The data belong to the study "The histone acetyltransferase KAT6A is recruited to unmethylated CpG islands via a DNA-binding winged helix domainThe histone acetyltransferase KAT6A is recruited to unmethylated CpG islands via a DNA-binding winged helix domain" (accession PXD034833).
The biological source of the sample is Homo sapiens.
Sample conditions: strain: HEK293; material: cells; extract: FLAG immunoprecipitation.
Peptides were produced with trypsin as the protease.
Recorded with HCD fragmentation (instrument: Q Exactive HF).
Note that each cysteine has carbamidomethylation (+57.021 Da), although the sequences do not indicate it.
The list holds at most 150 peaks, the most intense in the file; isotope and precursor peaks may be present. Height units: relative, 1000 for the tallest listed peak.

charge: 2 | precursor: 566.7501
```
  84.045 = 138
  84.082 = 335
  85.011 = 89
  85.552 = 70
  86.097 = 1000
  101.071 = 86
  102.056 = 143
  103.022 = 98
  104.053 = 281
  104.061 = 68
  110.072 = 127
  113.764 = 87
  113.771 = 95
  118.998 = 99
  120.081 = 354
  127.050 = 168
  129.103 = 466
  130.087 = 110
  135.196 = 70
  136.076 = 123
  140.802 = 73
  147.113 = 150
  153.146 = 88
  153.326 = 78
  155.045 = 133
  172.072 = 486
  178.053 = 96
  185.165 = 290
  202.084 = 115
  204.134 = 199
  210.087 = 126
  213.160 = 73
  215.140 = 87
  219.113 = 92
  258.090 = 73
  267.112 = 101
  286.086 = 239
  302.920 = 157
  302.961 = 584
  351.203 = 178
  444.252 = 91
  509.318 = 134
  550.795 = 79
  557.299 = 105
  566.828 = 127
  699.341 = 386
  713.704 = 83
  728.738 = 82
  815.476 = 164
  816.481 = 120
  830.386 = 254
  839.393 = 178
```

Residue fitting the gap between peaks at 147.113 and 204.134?
A difference of 57.021 is observed; it matches glycine (G), residue mass 57.021.

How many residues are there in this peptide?
Its length is 10 residues.

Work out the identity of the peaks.
147.113,y1
204.134,y2
351.203,y3
699.341,y6
830.386,y7
172.072,b2
129.103,y1-H2O
130.087,y1-NH3
155.045,b2-NH3
286.086,b3-NH3
84.082,imm. K-NH3
104.053,imm. M
120.081,imm. F

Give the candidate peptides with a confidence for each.
1. GNMMSNFFGK	very strong, 99%

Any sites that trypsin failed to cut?
There are none.

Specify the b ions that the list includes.
b2.

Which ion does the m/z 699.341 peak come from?
For m/z 699.341, the assignment is y6: the last 6 residues (SNFFGK), charge 1+.